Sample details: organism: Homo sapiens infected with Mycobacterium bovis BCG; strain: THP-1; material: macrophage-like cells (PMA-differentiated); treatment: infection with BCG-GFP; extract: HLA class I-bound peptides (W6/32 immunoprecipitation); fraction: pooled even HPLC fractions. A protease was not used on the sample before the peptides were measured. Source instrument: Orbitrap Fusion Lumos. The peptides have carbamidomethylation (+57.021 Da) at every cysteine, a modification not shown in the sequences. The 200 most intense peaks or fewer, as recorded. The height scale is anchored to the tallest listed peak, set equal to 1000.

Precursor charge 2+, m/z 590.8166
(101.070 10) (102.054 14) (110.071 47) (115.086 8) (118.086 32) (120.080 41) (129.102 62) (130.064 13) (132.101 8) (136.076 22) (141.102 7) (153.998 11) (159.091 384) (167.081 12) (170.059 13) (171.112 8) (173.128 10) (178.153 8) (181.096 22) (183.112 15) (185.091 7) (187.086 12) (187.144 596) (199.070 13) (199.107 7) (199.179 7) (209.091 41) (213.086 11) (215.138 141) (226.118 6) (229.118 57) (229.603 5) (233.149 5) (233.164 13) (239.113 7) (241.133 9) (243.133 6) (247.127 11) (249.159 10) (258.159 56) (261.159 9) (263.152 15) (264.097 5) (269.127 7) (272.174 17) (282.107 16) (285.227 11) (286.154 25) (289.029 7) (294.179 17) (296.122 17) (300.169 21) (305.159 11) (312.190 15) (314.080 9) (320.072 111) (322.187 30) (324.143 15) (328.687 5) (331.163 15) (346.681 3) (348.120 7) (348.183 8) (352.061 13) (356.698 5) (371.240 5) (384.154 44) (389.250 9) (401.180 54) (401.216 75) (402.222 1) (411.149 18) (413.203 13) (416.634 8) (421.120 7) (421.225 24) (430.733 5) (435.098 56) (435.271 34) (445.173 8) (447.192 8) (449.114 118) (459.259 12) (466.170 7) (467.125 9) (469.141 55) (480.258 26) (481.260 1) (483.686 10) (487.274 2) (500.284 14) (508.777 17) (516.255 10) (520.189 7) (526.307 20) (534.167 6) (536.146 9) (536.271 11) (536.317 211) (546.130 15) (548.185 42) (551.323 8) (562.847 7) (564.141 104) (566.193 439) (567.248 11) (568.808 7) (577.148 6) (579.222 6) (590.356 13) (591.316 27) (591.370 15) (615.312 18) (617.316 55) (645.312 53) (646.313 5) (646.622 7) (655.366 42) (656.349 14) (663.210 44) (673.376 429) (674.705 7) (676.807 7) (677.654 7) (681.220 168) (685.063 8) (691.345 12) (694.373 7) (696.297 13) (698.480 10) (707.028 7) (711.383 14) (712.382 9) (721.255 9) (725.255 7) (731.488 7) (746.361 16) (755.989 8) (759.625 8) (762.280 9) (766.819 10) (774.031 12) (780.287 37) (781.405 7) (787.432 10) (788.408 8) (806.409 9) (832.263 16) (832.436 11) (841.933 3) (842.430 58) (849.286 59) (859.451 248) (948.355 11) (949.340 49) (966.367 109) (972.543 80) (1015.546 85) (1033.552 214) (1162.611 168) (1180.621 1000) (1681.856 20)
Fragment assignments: 322.187 = y2; 435.271 = y3; 536.317 = y4; 673.376 = y5; 972.543 = y7; 209.091 = b2; 645.312 = b5; 746.361 = b6; 859.451 = b7; 1015.546 = b8; 305.159 = y2-NH3; 655.366 = y5-H2O; 656.349 = y5-NH3; 842.430 = b7-NH3; 421.225 = b7-H2O++; 181.096 = a2; 294.179 = a3; 617.316 = a5; 1180.621 = p; 371.240 = int. TLR; 101.070 = Q immonium; 110.071 = H immonium; 120.080 = F immonium; 159.091 = W immonium; 646.313 = b5 13C
Putative peptide: [Gln->pyro-Glu]-QPIWHTLRF
Chance of being right: 0.99
Elemental formula: C58H81N15O12; Explained intensity: 42%; Bonds covered: 6 of 8; Measured neutral mass: 1179.619 Da; Stretches of unproven order: Q1-P2, I3-W4